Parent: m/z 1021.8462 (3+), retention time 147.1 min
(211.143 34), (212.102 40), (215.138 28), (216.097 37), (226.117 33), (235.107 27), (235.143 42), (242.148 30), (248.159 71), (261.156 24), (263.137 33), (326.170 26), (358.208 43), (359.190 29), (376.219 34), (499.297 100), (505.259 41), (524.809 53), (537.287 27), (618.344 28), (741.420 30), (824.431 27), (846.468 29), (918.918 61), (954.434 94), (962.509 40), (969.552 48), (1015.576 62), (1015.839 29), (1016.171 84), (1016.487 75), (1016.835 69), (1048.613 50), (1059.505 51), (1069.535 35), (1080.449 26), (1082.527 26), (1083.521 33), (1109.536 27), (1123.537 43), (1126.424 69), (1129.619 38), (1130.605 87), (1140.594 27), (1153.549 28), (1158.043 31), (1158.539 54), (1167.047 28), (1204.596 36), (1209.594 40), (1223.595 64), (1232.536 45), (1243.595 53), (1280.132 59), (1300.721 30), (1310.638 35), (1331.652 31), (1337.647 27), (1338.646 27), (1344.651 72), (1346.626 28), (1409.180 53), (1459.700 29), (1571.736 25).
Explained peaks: 248.159: y2 | 358.208: y3-H2O | 359.190: y3-NH3 | 376.219: y3 | 505.259: y4 | 618.344: y5 | 918.918: b15²⁺ | 954.434: b16²⁺ | 969.552: y17²⁺ | 1015.839: parent-H2O³⁺ | 1016.171: parent-NH3³⁺ | 1059.505: b18²⁺ | 1123.537: b19²⁺ | 1126.424: b9 | 1158.043: b20-H2O²⁺ | 1158.539: b20-NH3²⁺ | 1167.047: b20²⁺ | 1223.595: b21²⁺ | 1280.132: b22²⁺ | 1344.651: b23²⁺
Best match: GRFEEMC[+57.0215]TDVLNRVEAPLQSLLEQTK, high
Modifications: carbamidomethylation on C7
Calculated mass: 3062.5165 Da
Precursor mass error: +0.1 ppm
Intensity explained: 38%
Bonds covered: 10 of 25
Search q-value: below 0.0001
Neutral mass: 3062.517 Da
Residues whose order the peaks leave open: G1-D9, V10-E15, P17-L18, T25-K26

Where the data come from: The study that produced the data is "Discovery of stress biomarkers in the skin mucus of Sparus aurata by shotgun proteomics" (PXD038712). Sample organism: Sparus aurata. Sample details: material: skin mucus; treatment: hypoxia. Peptides were produced with trypsin as the protease. Instrument = Q Exactive.